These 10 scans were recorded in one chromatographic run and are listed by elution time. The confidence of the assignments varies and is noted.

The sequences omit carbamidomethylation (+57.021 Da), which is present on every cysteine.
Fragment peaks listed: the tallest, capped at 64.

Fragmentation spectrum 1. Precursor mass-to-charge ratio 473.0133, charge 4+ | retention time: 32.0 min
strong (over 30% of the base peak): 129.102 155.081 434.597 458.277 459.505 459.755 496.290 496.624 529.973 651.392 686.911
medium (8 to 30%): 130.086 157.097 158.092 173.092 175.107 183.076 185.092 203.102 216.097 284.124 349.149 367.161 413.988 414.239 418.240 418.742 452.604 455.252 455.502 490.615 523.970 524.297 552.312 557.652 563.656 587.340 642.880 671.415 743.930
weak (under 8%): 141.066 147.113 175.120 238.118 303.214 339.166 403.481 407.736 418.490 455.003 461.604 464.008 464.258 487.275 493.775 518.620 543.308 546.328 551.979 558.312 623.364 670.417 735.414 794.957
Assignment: EATTNAPFRLNKKDRK
Est. probability: 99%
Molecular formula: C81H137N27O25; Precursor mass error: -2.0 ppm; Stretches of unproven order: P7-K13
Fragment annotation: 147.113 (y1), 303.214 (y2), 418.240 (y3), 651.392 (y10++), 434.597 (y10+++), 686.911 (y11++), 458.277 (y11+++), 743.930 (y12++), 496.290 (y12+++), 529.973 (y13+++), 563.656 (y14+++), 587.340 (y15+++), 129.102 (y1-H2O), 130.086 (y1-NH3), 642.880 (y10-NH3++), 735.414 (y12-NH3++), 183.076 (b2-H2O), 284.124 (b3-H2O), 173.092 (a2), 175.107 (int(TT-CO)), 185.092 (int(TT-H2O)), 203.102 (int(TT)), 216.097 (int(TN)), 496.624 (y12+++ isotope)

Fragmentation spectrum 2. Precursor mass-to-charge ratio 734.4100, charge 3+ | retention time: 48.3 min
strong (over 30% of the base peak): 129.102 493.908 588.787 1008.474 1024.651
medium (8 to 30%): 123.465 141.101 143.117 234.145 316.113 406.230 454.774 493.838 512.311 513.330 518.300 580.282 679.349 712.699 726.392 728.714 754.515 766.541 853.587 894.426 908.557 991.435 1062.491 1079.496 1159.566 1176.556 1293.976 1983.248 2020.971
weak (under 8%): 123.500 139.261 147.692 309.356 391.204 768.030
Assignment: KSVKVIVVGNPANTNCLTASK as its M+1 isotope
Est. probability: 90%
Molecular formula: C94H166N28O30S; Stretches of unproven order: K1-V7, G9-N10, T14-N15, C16-L17, T18-A19, S20-K21
Fragment annotation: 234.145 (y2), 406.230 (y4), 679.349 (y6), 894.426 (y8), 1008.474 (y9), 1079.496 (y10), 1176.556 (y11), 588.787 (y11++), 754.515 (b7), 853.587 (b8), 1024.651 (b10), 129.102 (y1-H2O), 991.435 (y9-NH3), 1062.491 (y10-NH3), 580.282 (y11-NH3++)

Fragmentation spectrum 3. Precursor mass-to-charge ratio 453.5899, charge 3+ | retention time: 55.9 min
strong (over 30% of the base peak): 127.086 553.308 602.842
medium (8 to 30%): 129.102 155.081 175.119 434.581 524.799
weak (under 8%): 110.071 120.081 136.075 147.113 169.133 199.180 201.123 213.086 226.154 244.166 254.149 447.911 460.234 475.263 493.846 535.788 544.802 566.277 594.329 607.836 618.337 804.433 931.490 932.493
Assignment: GPVGVQTFRLER
Est. probability: 90%
Molecular formula: C60H99N19O17; Precursor mass error: +0.9 ppm; Stretches of unproven order: Q6-E11
Fragment annotation: 175.119 (y1), 475.263 (y7++), 524.799 (y8++), 553.308 (y9++), 602.842 (y10++), 434.581 (y11+++), 155.081 (b2), 254.149 (b3), 804.433 (y6-NH3), 932.493 (y7-NH3), 594.329 (y10-NH3++), 127.086 (a2), 226.154 (a3), 447.911 (precursor-NH3+++), 120.081 (imm. F)

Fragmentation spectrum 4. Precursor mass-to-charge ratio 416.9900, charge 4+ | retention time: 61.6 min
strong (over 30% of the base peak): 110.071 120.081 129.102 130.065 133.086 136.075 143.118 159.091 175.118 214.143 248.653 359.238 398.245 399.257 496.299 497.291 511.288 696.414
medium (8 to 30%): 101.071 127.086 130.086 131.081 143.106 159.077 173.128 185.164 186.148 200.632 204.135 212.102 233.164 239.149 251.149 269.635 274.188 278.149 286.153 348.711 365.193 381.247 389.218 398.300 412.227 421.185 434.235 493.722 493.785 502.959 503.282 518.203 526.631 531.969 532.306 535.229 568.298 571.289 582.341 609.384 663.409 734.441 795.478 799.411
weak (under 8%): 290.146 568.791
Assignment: ASQRQWLVSIHAIR
Est. probability: 99%
Molecular formula: C74H121N25O19; Precursor mass error: +2.3 ppm; Stretches of unproven order: Q3-Q5, W6-L7, A12-I13
Fragment annotation: 175.118 (y1), 359.238 (y3), 496.299 (y4), 248.653 (y4++), 609.384 (y5), 696.414 (y6), 348.711 (y6++), 795.478 (y7), 398.245 (y7++), 502.959 (y12+++), 531.969 (y13+++), 159.077 (b2), 571.289 (b5), 286.153 (b5++), 131.081 (a2), 101.071 (imm. Q), 110.071 (imm. H), 159.091 (imm. W), 532.306 (y13+++ isotope)

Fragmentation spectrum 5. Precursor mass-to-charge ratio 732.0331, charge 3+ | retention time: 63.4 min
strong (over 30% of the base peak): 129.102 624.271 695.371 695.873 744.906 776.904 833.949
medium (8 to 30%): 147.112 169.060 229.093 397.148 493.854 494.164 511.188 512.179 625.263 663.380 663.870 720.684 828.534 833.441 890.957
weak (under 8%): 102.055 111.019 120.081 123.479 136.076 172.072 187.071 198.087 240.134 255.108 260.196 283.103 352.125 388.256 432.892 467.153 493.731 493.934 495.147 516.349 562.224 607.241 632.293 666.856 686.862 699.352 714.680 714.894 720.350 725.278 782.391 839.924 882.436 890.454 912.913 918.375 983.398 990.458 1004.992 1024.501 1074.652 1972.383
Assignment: EGGGNNLYGEEM(ox)VQALKQLK
Est. probability: 99%
Molecular formula: C93H152N26O33S; Precursor mass error: +1.8 ppm; Stretches of unproven order: E1-G2, G3-N5, M12-V13, Q14-L16
Fragment annotation: 147.112 (y1), 260.196 (y2), 388.256 (y3), 516.349 (y4), 828.534 (y7), 1074.652 (y9), 666.856 (y11++), 695.371 (y12++), 776.904 (y13++), 833.441 (y14++), 890.454 (y15++), 187.071 (b2), 1024.501 (b19++), 129.102 (y1-H2O), 686.862 (y12-NH3++), 744.906 (y13-CH4SO++), 169.060 (b2-H2O), 283.103 (b4-H2O), 397.148 (b5-H2O), 511.188 (b6-H2O), 512.179 (b6-NH3), 624.271 (b7-H2O), 625.263 (b7-NH3), 102.055 (a1), 172.072 (int(GN)), 229.093 (int(NN)), 136.076 (imm. Y), 695.873 (y12++ isotope)

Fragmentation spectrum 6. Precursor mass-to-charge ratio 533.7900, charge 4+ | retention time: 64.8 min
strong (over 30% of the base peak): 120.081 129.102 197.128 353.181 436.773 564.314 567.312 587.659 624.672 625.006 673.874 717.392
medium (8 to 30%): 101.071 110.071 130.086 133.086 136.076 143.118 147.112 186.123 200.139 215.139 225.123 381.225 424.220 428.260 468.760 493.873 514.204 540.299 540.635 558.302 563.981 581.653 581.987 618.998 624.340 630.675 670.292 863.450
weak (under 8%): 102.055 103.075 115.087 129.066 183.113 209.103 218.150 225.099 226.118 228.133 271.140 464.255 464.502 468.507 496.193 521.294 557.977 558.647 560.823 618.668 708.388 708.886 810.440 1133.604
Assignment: ELQAAGKSPEDLERLLPHK as its M+1 isotope
Est. probability: 90%
Molecular formula: C93H155N27O30; Stretches of unproven order: E1-Q3, P9-E10, D11-L16, P17-H18
Fragment annotation: 147.112 (y1), 381.225 (y3), 560.823 (y9++), 673.874 (y11++), 717.392 (y12++), 521.294 (y13+++), 540.299 (y14+++), 563.981 (y15+++), 587.659 (y16+++), 129.102 (y1-H2O), 130.086 (y1-NH3), 708.388 (y12-H2O++), 225.123 (b2-H2O), 353.181 (b3-H2O), 424.220 (b4-H2O), 102.055 (a1), 215.139 (a2), 271.140 (int(QAA)), 101.071 (imm. Q), 110.071 (imm. H), 540.635 (y14+++ isotope), 564.314 (y15+++ isotope), 708.886 (y12-H2O++ isotope)

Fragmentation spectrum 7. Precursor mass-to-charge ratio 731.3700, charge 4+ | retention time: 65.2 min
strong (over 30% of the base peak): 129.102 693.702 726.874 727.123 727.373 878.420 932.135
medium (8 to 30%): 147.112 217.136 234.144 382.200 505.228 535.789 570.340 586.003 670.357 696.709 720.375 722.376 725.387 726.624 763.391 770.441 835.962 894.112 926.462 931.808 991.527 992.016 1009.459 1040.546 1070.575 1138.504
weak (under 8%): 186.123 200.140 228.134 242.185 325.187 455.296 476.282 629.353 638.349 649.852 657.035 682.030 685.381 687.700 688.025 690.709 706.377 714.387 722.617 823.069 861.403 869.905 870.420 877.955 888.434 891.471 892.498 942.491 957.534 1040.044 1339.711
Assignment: KLNVTEQEKIDKLMIEMDGTENKSK as its M+1 isotope
Est. probability: 90%
Molecular formula: C123H213N33O44S2; Stretches of unproven order: N3-V4, T5-E6, Q7-E8, K12-L13, T20-E21, N22-K23
Fragment annotation: 147.112 (y1), 234.144 (y2), 476.282 (y4), 706.377 (y6), 763.391 (y7), 382.200 (y7++), 878.420 (y8), 1009.459 (y9), 505.228 (y9++), 1138.504 (y10), 869.905 (y15++), 926.462 (y16++), 823.069 (y21+++), 894.112 (y23+++), 931.808 (y24+++), 242.185 (b2), 455.296 (b4), 685.381 (b6), 942.491 (b8), 1070.575 (b9), 535.789 (b9++), 649.852 (b11++), 770.441 (b13++), 835.962 (b14++), 892.498 (b15++), 638.349 (b16+++), 682.030 (b17+++), 720.375 (b18+++), 129.102 (y1-H2O), 861.403 (y8-NH3), 726.624 (precursor-H2O++++), 726.874 (precursor-NH3++++), 200.140 (int(LN-CO)), 228.134 (int(LN)), 727.123 (precursor-NH3++++ isotope), 727.373 (precursor-NH3++++ 2nd isotope), 932.135 (y24+++ isotope)

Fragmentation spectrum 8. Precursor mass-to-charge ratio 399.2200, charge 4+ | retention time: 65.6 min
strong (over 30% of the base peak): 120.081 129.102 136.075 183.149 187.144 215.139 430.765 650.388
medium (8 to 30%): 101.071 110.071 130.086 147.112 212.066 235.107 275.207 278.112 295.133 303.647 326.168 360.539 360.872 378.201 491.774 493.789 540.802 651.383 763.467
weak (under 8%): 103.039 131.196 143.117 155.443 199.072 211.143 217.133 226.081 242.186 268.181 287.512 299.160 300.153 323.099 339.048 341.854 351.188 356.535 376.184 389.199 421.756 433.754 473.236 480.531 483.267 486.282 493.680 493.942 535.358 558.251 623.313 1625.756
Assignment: TLYNNQPIDFLKK
Est. probability: 99%
Molecular formula: C74H116N18O21; Precursor mass error: -3.3 ppm; Stretches of unproven order: T1-L2, N4-Q6, F10-L11
Fragment annotation: 147.112 (y1), 275.207 (y2), 535.358 (y4), 268.181 (y4++), 650.388 (y5), 763.467 (y6), 430.765 (y7++), 287.512 (y7+++), 215.139 (b2), 378.201 (b3), 129.102 (y1-H2O), 130.086 (y1-NH3), 421.756 (y7-H2O++), 486.282 (y8-NH3++), 187.144 (a2), 183.149 (int(PI-CO)), 211.143 (int(PI)), 242.186 (int(LK)), 278.112 (int(YN)), 326.168 (int(PID)), 376.184 (int(IDF)), 473.236 (int(PIDF)), 101.071 (imm. Q), 120.081 (imm. F), 136.075 (imm. Y)

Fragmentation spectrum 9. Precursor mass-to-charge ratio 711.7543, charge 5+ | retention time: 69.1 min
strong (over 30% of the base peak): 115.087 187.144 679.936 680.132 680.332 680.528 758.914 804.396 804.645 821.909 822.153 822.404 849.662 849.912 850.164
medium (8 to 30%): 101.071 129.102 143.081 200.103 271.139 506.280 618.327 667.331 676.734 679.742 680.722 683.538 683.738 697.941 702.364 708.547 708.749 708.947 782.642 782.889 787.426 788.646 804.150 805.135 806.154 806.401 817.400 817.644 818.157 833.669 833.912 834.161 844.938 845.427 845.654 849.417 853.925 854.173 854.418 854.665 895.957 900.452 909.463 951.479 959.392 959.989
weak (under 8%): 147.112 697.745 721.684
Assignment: AAQASDLEKIHLDEKSFRWLHNEDQM(ox)AVEK
Est. probability: 60%
Fragment annotation: 147.112 (y1), 721.684 (y17+++), 143.081 (b2), 271.139 (b3), 129.102 (y1-H2O), 115.087 (a2), 101.071 (imm. Q)

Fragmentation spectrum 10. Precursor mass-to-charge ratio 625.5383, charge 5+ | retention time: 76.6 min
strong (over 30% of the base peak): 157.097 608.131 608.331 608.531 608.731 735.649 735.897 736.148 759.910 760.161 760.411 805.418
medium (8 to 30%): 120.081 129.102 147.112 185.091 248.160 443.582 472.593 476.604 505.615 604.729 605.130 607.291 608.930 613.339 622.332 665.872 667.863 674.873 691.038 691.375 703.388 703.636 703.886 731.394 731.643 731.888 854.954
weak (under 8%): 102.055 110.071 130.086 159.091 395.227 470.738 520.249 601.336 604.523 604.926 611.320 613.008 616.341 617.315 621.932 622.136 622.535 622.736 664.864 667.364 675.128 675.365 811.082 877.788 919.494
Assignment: SPEDLERLLPHKVFEGNRPTNSIVFTK
Est. probability: 90%
Molecular formula: C140H223N39O42; Precursor mass error: +1.2 ppm; Stretches of unproven order: E3-L8, P10-H11, G16-V24
Fragment annotation: 147.112 (y1), 248.160 (y2), 395.227 (y3), 667.364 (y12++), 731.888 (y13++), 805.418 (y14++), 854.954 (y15++), 613.008 (y16+++), 691.038 (y18+++), 608.131 (y26^5), 185.091 (b2), 470.738 (b8++), 472.593 (b12+++), 505.615 (b13+++), 129.102 (y1-H2O), 130.086 (y1-NH3), 157.097 (a2), 621.932 (precursor-H2O^5), 622.136 (precursor-NH3^5), 102.055 (imm. E), 110.071 (imm. H), 120.081 (imm. F), 608.331 (y26^5 isotope), 608.531 (y26^5 2nd isotope), 608.731 (y26^5 3rd isotope), 613.339 (y16+++ isotope), 622.332 (precursor-NH3^5 isotope), 622.535 (precursor-NH3^5 2nd isotope), 622.736 (precursor-NH3^5 3rd isotope), 667.863 (y12++ isotope), 691.375 (y18+++ isotope)

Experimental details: The sample under study is from Homo sapiens. The study asks which proteins released by acute myeloid leukemia blasts, either as soluble secreted factors or in extracellular vesicles such as exosomes, might mediate apoptosis resistance as measured by the Anti-Apoptotic Index. This part holds 10 runs in two series (A and B, five each). Experimental condition: clinical group: acute myeloid leukemia; method: Q Exactive LC-MS/MS. The protease here was trypsin. The method of fragmentation was HCD.